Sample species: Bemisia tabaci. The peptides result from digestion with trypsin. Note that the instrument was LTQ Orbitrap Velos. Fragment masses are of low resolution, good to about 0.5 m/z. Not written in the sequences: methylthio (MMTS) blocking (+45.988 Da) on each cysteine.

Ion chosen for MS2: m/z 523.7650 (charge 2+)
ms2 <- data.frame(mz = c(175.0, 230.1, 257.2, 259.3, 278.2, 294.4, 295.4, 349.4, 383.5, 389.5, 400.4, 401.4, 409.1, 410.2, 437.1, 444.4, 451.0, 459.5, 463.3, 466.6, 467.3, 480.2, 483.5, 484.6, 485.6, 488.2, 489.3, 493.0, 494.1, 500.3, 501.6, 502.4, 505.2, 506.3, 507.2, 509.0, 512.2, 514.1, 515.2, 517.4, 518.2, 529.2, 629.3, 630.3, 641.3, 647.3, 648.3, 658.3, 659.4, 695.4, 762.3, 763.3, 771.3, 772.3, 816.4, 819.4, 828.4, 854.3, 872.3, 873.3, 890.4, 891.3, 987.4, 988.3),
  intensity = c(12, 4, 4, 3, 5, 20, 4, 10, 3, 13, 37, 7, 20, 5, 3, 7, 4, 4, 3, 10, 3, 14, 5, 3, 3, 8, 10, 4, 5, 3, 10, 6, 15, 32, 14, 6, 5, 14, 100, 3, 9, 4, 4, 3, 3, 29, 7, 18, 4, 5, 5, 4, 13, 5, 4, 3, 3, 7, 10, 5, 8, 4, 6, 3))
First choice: RQDEELTR
Est. probability: 0.99
Other possibilities: none
Modified residues: none
Elemental formula: C41H71N15O17
Precursor error: +0.2 ppm
Matched intensity: 51%
Cleavages seen: 7 of 7
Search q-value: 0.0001
Peak labels: precursor-H2O++ at 515.2, b3 at 400.4, y5 at 647.3, b5 at 658.3, b6 at 771.3, y3 at 389.5, y1 at 175.0, b7 at 872.3, y4 at 518.2, y7 at 890.4, b3 iso1 at 401.4, y5 iso1 at 648.3, b7-H2O at 854.3, y6 at 762.3, b6 iso1 at 772.3, b4-NH3 at 512.2, y5-H2O at 629.3, y7 iso1 at 891.3, a2 at 257.2, b4 at 529.2, b5 iso1 at 659.4, y4-H2O at 500.3, b5-NH3 at 641.3